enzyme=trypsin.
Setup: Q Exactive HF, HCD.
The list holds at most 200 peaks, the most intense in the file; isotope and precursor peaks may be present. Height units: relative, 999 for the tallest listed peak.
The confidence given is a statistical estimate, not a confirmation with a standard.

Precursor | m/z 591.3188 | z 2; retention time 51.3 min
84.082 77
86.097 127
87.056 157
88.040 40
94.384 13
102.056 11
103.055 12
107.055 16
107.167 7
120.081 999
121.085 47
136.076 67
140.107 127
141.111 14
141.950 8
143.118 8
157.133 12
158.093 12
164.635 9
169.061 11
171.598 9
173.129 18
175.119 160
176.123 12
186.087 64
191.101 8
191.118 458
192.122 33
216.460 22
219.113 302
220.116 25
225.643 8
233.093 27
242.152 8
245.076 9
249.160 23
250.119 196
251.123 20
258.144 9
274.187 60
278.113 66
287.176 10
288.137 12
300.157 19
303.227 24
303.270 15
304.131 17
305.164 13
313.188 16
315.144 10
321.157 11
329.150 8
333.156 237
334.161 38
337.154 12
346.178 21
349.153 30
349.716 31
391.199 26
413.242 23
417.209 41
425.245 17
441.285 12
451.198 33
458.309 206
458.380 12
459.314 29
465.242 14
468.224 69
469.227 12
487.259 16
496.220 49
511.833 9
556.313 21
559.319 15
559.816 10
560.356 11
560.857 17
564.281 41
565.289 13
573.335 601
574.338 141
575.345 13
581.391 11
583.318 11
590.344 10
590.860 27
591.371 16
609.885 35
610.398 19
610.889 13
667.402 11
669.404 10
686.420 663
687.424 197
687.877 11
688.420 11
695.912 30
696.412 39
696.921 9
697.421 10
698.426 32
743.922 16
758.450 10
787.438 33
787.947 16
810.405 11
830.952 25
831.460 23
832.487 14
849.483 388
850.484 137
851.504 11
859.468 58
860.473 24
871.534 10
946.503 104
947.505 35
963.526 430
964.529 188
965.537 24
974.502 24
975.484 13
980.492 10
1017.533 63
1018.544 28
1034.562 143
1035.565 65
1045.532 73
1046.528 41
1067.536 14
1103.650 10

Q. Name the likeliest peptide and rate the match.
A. FANYIDK(prop)VR (0.90)

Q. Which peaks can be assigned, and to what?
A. 86.097 (imm L/I); 87.056 (imm N); 88.040 (imm D); 120.081 (imm F); 121.085 (imm F+i); 136.076 (imm Y); 158.093 (y1-17); 175.119 (y1); 176.123 (y1+i); 186.087 (internal-AN); 191.118 (a2); 192.122 (a2+i); 219.113 (b2); 220.116 (b2+i); 250.119 (internal-NY-28); 251.123 (internal-NY-28+i); 274.187 (y2); 278.113 (internal-NY); 300.157 (internal-DK(prop)); 305.164 (a3); 315.144 (b3-18); 333.156 (b3); 334.161 (b3+i); 349.153 (internal-ANY); 391.199 (internal-NYI); 413.242 (internal-IDK(prop)); 425.245 (y6^2); 441.285 (y3-17); 458.309 (y3); 459.314 (y3+i); 468.224 (a4); 469.227 (a4+i); 496.220 (b4); 556.313 (y4-17); 573.335 (y4); 574.338 (y4+i); 575.345 (y4+2i); 686.420 (y5); 687.424 (y5+i); 849.483 (y6); 850.484 (y6+i); 946.503 (y7-17); 947.505 (y7-17+i); 963.526 (y7); 964.529 (y7+i); 965.537 (y7+2i); 1017.533 (y8-17); 1018.544 (y8-17+i); 1034.562 (y8); 1035.565 (y8+i)

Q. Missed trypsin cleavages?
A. It has none.